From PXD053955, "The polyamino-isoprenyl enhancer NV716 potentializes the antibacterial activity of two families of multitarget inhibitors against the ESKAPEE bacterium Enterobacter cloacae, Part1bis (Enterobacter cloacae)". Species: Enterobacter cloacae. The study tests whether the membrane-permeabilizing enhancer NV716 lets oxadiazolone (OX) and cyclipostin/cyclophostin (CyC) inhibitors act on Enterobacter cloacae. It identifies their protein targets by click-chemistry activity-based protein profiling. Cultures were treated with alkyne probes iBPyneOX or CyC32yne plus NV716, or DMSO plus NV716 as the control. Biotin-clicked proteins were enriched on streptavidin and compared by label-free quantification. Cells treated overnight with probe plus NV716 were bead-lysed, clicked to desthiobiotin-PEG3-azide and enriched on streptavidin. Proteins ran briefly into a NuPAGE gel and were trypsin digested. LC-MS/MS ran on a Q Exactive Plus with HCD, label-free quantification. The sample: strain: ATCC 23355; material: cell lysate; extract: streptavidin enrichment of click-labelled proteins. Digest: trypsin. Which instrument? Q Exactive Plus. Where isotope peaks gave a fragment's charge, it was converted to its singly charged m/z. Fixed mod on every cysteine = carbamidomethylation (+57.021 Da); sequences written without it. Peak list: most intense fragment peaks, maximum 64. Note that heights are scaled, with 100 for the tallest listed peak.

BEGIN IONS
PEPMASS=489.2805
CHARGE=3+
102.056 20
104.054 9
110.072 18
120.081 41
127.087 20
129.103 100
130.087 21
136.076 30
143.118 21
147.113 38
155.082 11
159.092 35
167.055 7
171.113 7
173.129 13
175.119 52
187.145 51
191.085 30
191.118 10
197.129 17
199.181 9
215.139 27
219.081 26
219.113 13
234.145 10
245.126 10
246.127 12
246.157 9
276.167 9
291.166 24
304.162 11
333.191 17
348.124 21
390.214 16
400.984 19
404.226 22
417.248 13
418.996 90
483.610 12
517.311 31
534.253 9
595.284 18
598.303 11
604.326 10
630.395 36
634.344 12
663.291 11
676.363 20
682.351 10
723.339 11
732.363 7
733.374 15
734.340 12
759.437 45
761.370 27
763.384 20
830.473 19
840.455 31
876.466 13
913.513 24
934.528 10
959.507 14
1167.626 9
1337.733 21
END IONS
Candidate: KGIYKLETLEGSK
Match confidence: toss-up, 50%
Next best: KGIYKLETIEGSK (toss-up, 50%)
Matched peaks (top candidate): 129.103: y1-H2O | 147.113: y1 | 136.076: imm(Y) | 291.166: y3 | 130.087: y1-NH3 | 1337.733: y12 | 763.384: y7 | 102.056: imm(E) | 876.466: y8 | 483.610: precursor-NH3^3+ | 634.344: y6 | 234.145: y2 | 1167.626: y10